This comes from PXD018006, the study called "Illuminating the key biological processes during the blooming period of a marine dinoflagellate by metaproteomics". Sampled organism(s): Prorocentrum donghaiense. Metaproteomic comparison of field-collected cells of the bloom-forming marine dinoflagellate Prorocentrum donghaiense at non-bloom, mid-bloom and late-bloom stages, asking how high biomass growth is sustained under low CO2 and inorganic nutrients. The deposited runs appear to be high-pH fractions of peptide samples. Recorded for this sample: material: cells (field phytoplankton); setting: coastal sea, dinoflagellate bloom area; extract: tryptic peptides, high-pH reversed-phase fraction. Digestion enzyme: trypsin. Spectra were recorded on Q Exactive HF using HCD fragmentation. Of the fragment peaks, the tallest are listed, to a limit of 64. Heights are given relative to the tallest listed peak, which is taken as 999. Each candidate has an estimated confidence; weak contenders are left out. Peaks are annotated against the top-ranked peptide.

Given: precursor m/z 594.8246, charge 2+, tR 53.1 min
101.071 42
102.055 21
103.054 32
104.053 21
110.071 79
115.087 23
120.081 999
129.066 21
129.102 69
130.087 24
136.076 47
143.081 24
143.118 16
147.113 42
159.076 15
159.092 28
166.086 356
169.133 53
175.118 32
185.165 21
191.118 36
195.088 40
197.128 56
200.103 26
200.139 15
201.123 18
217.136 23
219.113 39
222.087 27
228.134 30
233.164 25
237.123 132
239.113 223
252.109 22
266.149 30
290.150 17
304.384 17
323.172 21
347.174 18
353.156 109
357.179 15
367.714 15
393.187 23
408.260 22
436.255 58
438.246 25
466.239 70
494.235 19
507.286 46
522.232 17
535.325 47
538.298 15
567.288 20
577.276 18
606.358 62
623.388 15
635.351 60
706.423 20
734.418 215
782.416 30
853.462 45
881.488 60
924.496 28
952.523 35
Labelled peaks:
166.086: y(1)
237.123: y(2)
197.128: b(2)
535.325: b(6)
606.358: b(7)
734.418: b(8)
881.488: b(9)
952.523: b(10)
219.113: y(2)-H2O
290.150: y(3)-H2O
169.133: a(2)
706.423: a(8)
115.087: internal-AA-CO
129.066: internal-AG
143.081: internal-AA
200.103: internal-AQ
266.149: internal-PPA
323.172: internal-PPAG
436.255: internal-PPAGL
538.298: internal-PAGLAQ
101.071: immonium Q
120.081: immonium F
Candidates: {"VPPAGLAQFAAF": "high, 99%"}
Formula: C58H85N13O14; Theoretical neutral mass: 1187.6339 Da; Error: +0.6 ppm; Explained intensity: 61%; Bonds covered: 7 of 11; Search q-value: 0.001; From protein: Uncharacterized protein (PCOR1329_LOCUS7763, A0ABN9Q3V9); Protein positions: 370-381; Neutral mass: 1187.635 Da